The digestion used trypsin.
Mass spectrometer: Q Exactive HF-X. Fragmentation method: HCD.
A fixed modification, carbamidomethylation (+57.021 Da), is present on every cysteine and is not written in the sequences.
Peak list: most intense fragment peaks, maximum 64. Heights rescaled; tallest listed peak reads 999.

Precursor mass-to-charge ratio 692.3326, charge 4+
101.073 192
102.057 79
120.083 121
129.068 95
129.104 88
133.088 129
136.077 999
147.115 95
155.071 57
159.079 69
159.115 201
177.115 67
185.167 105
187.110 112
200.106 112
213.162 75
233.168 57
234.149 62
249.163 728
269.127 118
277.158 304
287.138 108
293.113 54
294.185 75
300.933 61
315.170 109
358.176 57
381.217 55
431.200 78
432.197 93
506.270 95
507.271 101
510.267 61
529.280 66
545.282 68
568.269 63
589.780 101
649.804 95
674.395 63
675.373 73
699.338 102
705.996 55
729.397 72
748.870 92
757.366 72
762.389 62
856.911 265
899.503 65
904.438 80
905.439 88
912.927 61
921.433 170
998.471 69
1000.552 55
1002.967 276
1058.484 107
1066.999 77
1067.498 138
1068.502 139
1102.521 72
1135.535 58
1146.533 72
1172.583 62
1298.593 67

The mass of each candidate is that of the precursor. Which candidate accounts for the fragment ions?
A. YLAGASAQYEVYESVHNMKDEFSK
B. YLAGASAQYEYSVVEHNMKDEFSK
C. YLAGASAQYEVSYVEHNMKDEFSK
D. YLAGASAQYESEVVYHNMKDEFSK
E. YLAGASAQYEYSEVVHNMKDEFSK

YLAGASAQYESEVVYHNMKDEFSK, listed as D.

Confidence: 99%
Peak annotations:
147.115,y1+
234.149,y2+
381.217,y3+
510.267,y4+
998.471,y8+
1135.535,y9+
568.269,y9++
1298.593,y10+
649.804,y10++
699.338,y11++
748.870,y12++
856.911,y14++
921.433,y15++
1002.967,y16++
1066.999,y17++
1102.521,y18++
277.158,b2+
762.389,b8+
129.104,y1-H2O+
912.927,y15-NH3++
1058.484,y17-NH3++
545.282,b6-H2O+
249.163,a2+
129.068,int(AG)
159.079,int(AS)
200.106,int(AQ)
269.127,int(SAQ-H2O)
287.138,int(SAQ)
358.176,int(ASAQ)
101.073,Imm-Q
102.057,Imm-E
120.083,Imm-F
136.077,Imm-Y
1067.498,y17++ M+1
Probable co-eluting peptide: IASLTGLSIPEGAR (2+), giving y5+ 529.280, y7+ 729.397, y9+ 899.503, y10+ 1000.552